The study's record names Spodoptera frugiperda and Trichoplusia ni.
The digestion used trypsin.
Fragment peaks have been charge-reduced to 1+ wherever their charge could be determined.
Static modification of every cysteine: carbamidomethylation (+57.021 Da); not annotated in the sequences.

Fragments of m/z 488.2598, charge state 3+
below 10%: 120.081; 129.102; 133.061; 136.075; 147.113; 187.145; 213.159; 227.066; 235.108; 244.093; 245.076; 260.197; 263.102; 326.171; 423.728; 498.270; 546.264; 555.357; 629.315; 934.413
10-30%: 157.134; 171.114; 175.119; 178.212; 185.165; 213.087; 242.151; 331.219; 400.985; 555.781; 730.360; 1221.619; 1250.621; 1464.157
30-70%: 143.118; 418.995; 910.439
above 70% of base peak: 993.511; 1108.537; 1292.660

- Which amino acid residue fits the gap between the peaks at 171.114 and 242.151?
  The gap comes to 71.037. The residue that fits is alanine (A), residue mass 71.037.

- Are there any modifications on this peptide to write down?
  Yes. Modification(s): deamidation on N5.

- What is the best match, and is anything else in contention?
  GIAIN[Deamidated]FVTEADRR (prob. 99%)

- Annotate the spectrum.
  imm. F 120.081; a2 143.118; b2 171.114; y1 175.119; internal N[Deamidated]F-CO 235.108; b3 242.151; internal N[Deamidated]F 263.102; y2 331.219; y7++ 423.728; y9-NH3++ 546.264; y8 993.511; y9 1108.537; y10 1221.619; y11 1292.660

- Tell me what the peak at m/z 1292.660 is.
  What appears at m/z 1292.660 is y11, namely the last 11 residues (AINFVTEADRR), charge 1+.

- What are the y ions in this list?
  y1, y2, y7, y8, y9, y10 and y11.